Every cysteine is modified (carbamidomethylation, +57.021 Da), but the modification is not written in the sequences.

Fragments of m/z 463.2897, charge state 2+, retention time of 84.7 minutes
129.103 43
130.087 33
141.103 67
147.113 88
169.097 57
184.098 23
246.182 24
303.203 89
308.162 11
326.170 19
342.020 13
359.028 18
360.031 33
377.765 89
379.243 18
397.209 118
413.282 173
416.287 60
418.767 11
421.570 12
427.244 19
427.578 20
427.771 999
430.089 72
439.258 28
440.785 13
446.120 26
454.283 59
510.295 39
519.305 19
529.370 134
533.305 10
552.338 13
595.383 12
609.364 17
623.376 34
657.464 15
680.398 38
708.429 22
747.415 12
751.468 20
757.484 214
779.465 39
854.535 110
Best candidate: APK[+100.0160]ILGVK
Probability correct: 99%
Molecular formula: C43H76N10O12; Precursor error: +0.5 ppm; Intensity explained: 80%; Cleavages seen: 7 of 7; Stretches of unproven order: none
Explained peaks: 129.103 is y1-H2O; 130.087 is y1-NH3; 141.103 is a2; 147.113 is y1; 169.097 is b2; 246.182 is y2; 303.203 is y3; 326.170 is internal PK[+100.0160]; 379.243 is y6 2+; 397.209 is b3; 416.287 is y4; 427.771 is y7 2+; 439.258 is internal PK[+100.0160]I; 454.283 is p-H2O 2+; 510.295 is b4; 529.370 is y5; 552.338 is internal PK[+100.0160]IL; 595.383 is a5; 609.364 is internal PK[+100.0160]ILG; 623.376 is b5; 680.398 is b6; 708.429 is internal PK[+100.0160]ILGV; 751.468 is a7; 757.484 is y6; 779.465 is b7; 854.535 is y7

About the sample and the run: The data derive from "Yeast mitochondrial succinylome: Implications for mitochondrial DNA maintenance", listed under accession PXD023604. The analysed material came from Saccharomyces cerevisiae. The study maps lysine succinylation of proteins in purified mitochondria of Saccharomyces cerevisiae. Mitoplasts from wild type and an LSC1 deletion strain (succinyl-CoA ligase subunit) were analysed in biological triplicates, with anti-succinyllysine enrichment and a protein background aliquot. Experimental condition: material: mitochondria (mitoplasts); genotype: wild type; extract: anti-succinyllysine enrichment. The protease here was trypsin. How were the spectra acquired? On LTQ Orbitrap Elite, using HCD.